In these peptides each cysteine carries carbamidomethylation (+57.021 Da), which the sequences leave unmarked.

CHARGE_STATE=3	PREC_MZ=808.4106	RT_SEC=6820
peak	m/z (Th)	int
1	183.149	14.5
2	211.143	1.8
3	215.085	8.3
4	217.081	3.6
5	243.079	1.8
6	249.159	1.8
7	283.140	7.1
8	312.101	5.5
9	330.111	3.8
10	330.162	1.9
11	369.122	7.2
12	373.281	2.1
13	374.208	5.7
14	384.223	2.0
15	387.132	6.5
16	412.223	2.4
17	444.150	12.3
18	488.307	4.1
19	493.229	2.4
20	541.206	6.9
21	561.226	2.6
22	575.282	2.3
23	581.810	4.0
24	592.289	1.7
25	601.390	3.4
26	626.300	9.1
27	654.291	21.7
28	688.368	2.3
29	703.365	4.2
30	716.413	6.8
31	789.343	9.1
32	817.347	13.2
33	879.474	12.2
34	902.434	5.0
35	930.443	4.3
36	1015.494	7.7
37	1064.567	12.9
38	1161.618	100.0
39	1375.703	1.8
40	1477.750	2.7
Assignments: 373.281 -> y3, 488.307 -> y4, 601.390 -> y5, 716.413 -> y6, 879.474 -> y7, 1064.567 -> y9, 1161.618 -> y10, 1375.703 -> y12, 688.368 -> y12++, 183.149 -> PI-CO internal, 211.143 -> PI internal, 217.081 -> TD internal, 283.140 -> PGQ internal, 374.208 -> PIY internal, 493.229 -> YITD internal, 561.226 -> PGQYD internal, 703.365 -> PIYITD internal
Assignment: CVSGGPIYITDVPGQYDLDLIK
Confidence: 90%
Competing matches: none found
Monoisotopic mass: 2422.2090 Da; Error: +0.4 ppm; Bond coverage: 8 of 21; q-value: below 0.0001; Protein: Alpha-galactosidase (SMACR_05810, A0A8S8ZLT1); Protein positions: 610-631; Protein's organism: Sordaria macrospora; Measured neutral mass: 2422.210 Da

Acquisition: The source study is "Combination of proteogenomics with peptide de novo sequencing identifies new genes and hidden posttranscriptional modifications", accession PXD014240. Source organism: Sordaria macrospora. Proteins were subjected to digestion with trypsin.